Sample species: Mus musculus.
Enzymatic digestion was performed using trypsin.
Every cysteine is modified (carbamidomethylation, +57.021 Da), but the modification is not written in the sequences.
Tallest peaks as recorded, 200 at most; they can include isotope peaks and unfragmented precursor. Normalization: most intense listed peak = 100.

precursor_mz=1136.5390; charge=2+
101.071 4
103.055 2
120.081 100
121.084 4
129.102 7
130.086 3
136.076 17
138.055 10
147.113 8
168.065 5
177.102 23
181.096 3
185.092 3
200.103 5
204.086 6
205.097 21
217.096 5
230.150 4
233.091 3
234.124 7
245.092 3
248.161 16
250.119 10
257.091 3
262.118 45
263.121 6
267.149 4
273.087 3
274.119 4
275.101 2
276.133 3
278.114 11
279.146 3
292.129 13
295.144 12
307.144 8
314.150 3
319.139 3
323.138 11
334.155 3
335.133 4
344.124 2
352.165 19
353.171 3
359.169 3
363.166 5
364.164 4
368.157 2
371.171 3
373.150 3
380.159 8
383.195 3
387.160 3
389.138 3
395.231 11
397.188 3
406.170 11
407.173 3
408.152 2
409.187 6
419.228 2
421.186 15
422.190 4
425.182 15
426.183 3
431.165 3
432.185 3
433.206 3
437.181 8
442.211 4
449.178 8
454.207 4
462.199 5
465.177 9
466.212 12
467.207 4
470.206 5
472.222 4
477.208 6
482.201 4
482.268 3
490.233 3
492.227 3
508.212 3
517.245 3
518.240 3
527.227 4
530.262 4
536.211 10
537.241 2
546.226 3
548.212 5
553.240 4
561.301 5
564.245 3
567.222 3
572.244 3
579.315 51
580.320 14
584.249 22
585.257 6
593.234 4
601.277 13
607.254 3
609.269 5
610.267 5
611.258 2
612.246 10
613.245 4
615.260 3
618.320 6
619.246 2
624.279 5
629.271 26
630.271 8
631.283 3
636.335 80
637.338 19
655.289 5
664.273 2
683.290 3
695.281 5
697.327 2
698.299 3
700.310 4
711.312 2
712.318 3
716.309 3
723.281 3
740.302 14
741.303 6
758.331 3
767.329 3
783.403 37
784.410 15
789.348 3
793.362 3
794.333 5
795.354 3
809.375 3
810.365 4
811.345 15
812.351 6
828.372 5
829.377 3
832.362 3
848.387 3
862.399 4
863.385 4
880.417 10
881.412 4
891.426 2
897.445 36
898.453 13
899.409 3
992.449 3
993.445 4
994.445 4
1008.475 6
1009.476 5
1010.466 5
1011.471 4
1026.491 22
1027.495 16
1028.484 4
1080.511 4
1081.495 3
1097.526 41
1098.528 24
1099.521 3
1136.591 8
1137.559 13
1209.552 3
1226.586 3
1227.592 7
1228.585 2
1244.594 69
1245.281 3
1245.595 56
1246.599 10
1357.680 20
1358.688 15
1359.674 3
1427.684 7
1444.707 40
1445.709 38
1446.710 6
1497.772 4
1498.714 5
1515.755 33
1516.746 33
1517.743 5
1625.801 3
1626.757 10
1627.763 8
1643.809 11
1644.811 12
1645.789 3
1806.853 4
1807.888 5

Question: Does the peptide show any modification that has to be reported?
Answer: No modifications to list.

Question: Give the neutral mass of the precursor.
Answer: The calculation (m/z − 1.00728) × 2 returns 2271.063 Da.

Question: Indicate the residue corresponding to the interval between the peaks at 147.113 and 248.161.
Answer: Observed difference: 101.048. Matching residue: threonine (T). Residue mass: 101.048.

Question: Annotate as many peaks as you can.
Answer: immonium F 120.081, y6 636.335, y11 1244.594, y11 isotope 1245.595, y5 579.315, FN internal 262.118, y10 1097.526, y13 1444.707, y13 isotope 1445.709, y7 783.403, y8 897.445, y14 1515.755, y14 isotope 1516.746, b5 629.271, y10 isotope 1098.528, a2 177.102, y9 1026.491, b2 205.097, y12 1357.680, y6 isotope 637.338, b3 352.165, immonium Y 136.076, y9 isotope 1027.495, y2 248.161, b7-NH3 811.345, y12 isotope 1358.688, FNY internal 425.182, y7 isotope 784.410, b6-NH3 740.302, y5 isotope 580.320, YQ internal 292.129, a5 601.277, y8 isotope 898.453, b4 466.212, FF internal 295.144, y15 isotope 1644.811, y3 395.231, NY internal 278.114, y15 1643.809, NYQ internal 406.170, b5-NH3 612.246, NY-CO internal 250.119, y8-NH3 880.417, y11 2nd isotope 1246.599, b5 isotope 630.271, b4-NH3 449.178, y1 147.113, FN-CO internal 234.124, y13-NH3 1427.684, y1-H2O 129.102, NYQA internal 477.208, b7-NH3 isotope 812.351, FFN internal 409.187, b6-NH3 isotope 741.303, y6-H2O 618.320, y9-H2O 1008.475, y13 2nd isotope 1446.710, FN internal isotope 263.121, FAEN internal 462.199, YQA internal 363.166, y14 2nd isotope 1517.743, y14-NH3 1498.714, y9-H2O isotope 1009.476, y5-H2O 561.301, b7 828.372, QA internal 200.103, b9-H2O 1010.466, immonium F isotope 121.084, b7-H2O 810.365, immonium Q 101.071, FNYQ internal 553.240, y2-H2O 230.150, FF-CO internal 267.149, b5-NH3 isotope 613.245, b9-H2O isotope 1011.471, b9 1028.484, b3-H2O 334.155, y1-NH3 130.086, NFG internal 319.139, FNY internal isotope 426.183, b3 isotope 353.171, b7 isotope 829.377, y15-H2O 1625.801, PS internal 185.092, PSFT internal 433.206, y11-H2O 1226.586, NYQ internal isotope 407.173, b5-H2O 611.258, ASIF internal 419.228

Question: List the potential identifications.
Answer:
1) GFFNYQASIFAENFGPSFTK (confidence 0.99)